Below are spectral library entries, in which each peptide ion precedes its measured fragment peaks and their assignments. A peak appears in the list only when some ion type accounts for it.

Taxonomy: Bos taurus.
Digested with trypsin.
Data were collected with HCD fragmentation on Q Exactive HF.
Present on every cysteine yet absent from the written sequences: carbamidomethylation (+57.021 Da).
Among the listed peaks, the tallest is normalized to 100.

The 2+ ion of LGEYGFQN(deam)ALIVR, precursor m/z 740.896
120.081/21 [immonium F]
136.076/25 [immonium Y]
171.113/47 [b2]
175.119/31 [y1]
187.071/16 [int(GE)]
221.092/9 [int(YG)]
274.188/19 [y2]
300.156/51 [b3]
350.134/11 [int(GEY)]
387.272/12 [y3]
500.352/15 [y4]
571.391/69 [y5]
686.417/86 [y6]
797.452/16 [y7-NH3]
814.476/68 [y7]
961.539/39 [y8]
1018.564/100 [y9]
1181.629/34 [y10]
1367.689/11 [y12]
Match confidence: almost certain

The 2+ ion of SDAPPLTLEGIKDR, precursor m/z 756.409
169.096/4 [int(AP)]
175.119/15 [y1]
183.149/5 [int(PL-CO)]
203.066/12 [b2]
211.146/4 [int(PL)]
274.104/10 [b3]
282.146/8 [int(LEG-H2O)]
300.156/18 [int(LEG)]
371.155/4 [b4]
571.332/18 [y10²⁺]
588.344/10 [y5]
610.855/5 [y11-H2O²⁺]
619.857/100 [y11²⁺]
646.371/5 [y12-H2O²⁺]
655.378/4 [y12²⁺]
717.390/9 [y6]
830.469/10 [y7]
931.520/19 [y8]
1044.603/7 [y9]
1141.655/49 [y10]
1238.706/14 [y11]
Match confidence: almost certain